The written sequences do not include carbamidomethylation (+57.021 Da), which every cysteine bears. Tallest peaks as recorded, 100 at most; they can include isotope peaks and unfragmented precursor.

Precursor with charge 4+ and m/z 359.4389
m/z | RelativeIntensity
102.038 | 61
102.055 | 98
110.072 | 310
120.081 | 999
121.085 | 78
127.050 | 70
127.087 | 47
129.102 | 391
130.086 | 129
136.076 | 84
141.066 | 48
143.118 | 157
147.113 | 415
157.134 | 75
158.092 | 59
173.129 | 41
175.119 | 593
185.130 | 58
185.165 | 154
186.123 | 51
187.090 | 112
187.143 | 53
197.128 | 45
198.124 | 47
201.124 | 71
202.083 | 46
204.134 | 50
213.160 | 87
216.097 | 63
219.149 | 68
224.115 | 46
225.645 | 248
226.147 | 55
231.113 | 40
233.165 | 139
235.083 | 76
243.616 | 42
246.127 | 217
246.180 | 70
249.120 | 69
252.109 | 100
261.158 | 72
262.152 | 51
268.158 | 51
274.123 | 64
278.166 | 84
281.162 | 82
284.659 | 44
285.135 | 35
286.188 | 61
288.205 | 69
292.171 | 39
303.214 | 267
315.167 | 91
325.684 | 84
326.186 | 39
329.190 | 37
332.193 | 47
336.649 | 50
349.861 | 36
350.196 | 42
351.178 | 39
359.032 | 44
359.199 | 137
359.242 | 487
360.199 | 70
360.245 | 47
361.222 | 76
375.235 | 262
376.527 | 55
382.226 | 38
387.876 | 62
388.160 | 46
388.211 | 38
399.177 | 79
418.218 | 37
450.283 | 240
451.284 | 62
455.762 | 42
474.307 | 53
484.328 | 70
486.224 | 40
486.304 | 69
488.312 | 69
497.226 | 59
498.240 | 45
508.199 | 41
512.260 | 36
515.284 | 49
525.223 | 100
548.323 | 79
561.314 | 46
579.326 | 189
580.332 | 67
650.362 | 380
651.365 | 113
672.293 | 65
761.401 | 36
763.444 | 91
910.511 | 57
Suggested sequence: (+43.01)-MVNHFIAEFKR - 0.80; else other - 0.20
Observed mass: 1433.726 Da
Peak identities: 102.055 is immonium E, 110.072 is immonium H, 120.081 is immonium F, 121.085 is immonium F+i, 157.134 is internal-IA-28, 158.092 is y1-17, 175.119 is y1, 185.130 is internal-IA, 224.115 is internal-NH-28, 225.645 is y3^2, 226.147 is y3^2+i, 233.165 is internal-FI-28, 246.127 is a2, 252.109 is internal-NH, 261.158 is internal-FI, 274.123 is b2, 281.162 is y4-18^2, 285.135 is internal-HF, 286.188 is y2-17, 303.214 is y2, 325.684 is y5^2, 326.186 is y5^2+i, 336.649 is b5^2, 349.861 is y8^3, 350.196 is y8^3+i, 351.178 is internal-VNH, 382.226 is y6^2, 387.876 is y9^3, 388.160 is b3, 388.211 is y9^3+i, 399.177 is internal-NHF, 450.283 is y3, 451.284 is y3+i, 455.762 is y7^2, 497.226 is a4, 508.199 is b4-17, 512.260 is internal-NHFI, 515.284 is y8-18^2, 525.223 is b4, 561.314 is y4-18, 579.326 is y4, 580.332 is y4+i, 650.362 is y5, 651.365 is y5+i, 672.293 is b5, 763.444 is y6, 910.511 is y7

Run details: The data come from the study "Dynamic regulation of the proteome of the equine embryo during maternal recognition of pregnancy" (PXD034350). This sample is of Equus caballus origin. The study examines how the proteome and transcriptome of the equine embryo change during maternal recognition of pregnancy. Embryos were collected by uterine flushing from mares on days 10 to 13 after ovulation, and proteins were compared mainly between small (≤5 mm) and large (≥7 mm) embryos. Sample conditions: material: embryo (conceptus). The protein sample was treated with trypsin for digestion. Instrument and fragmentation method: Q Exactive HF, HCD.